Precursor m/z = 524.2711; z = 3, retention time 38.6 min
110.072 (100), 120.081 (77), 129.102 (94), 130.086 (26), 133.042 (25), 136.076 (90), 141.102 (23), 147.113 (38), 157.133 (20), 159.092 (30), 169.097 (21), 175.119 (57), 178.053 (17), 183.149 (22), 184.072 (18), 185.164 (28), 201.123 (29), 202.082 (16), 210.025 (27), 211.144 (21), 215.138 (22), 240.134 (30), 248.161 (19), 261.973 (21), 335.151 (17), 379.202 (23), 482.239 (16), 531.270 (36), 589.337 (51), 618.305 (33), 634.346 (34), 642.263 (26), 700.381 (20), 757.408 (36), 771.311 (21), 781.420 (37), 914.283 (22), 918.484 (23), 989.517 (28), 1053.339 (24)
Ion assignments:
* 110.072 = H immonium
* 120.081 = F immonium
* 175.119 = y1
* 202.082 = a2
* 240.134 = PAA internal
* 634.346 = y6
* 781.420 = y7
* 918.484 = y8
* 989.517 = y9
Peptide matches:
* NDPAAIAHFTTSGIR | probable
Modified residues: none; Theoretical neutral mass: 1569.7900 Da; Precursor error: +1.0 ppm; Backbone bonds with an ion: 5 of 14; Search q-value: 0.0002; Source protein: Uncharacterized protein (RRG08_037151, A0AAE1A5N1); Location: 254-268; Organism: Elysia crispata; Precursor neutral mass: 1569.791 Da

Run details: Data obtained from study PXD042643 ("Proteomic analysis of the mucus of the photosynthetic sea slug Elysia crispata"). The sample material stems from Elysia crispata. Experimental condition: material: mucus; time: adult. The enzyme used for digestion was trypsin. Fragmentation: HCD; instrument: Q Exactive.